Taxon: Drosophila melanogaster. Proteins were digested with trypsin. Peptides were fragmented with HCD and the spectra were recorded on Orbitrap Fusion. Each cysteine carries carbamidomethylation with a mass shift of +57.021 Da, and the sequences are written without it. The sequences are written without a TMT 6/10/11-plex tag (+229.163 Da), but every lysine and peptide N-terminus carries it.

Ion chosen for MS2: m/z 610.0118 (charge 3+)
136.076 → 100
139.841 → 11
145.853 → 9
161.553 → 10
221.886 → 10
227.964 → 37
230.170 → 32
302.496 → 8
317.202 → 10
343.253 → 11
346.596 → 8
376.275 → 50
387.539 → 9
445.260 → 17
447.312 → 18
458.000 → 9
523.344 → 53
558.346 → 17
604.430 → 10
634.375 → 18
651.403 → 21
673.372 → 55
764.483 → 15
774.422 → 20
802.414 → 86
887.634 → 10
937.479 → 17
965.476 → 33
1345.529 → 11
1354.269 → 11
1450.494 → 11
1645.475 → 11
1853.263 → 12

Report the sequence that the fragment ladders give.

The precursor m/z of 610.0118 at charge 3+ translates to a neutral mass of 1827.014 Da.

Beginning at water plus a proton (19.018), read the y ions from the C-terminus:
y1 376.275: +357.257 = K(+229.16)
y2 523.344: +147.069 = F
y3 651.403: +128.059 = Q
y4 764.483: +113.080 = L/I
Taking the last y ion from MH+ leaves 1063.54 = a gap of unknown composition

The b-ion series, read from the N-terminus, with a start of 1.007 (one proton):
b1 317.202: +316.195 = S with the terminal +229.16
b2 445.260: +128.058 = Q
b3 558.346: +113.086 = L/I
b4 673.372: +115.026 = D
b5 802.414: +129.042 = E
b6 965.476: +163.062 = Y

Joining the ladders at b 965.476 and y 764.483: 99.07 = V

The peptide assignment is SQLDEYVLQFK, for which the calculated mass is 1827.018 Da. The ladders do not distinguish L from I.

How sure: 0.99
Peak labels:
136.076 Y immonium
230.170 whole tag
317.202 b1
376.275 y1
445.260 b2
523.344 y2
558.346 b3
634.375 y3-NH3
651.403 y3
673.372 b4
764.483 y4
774.422 a5
802.414 b5
937.479 a6
965.476 b6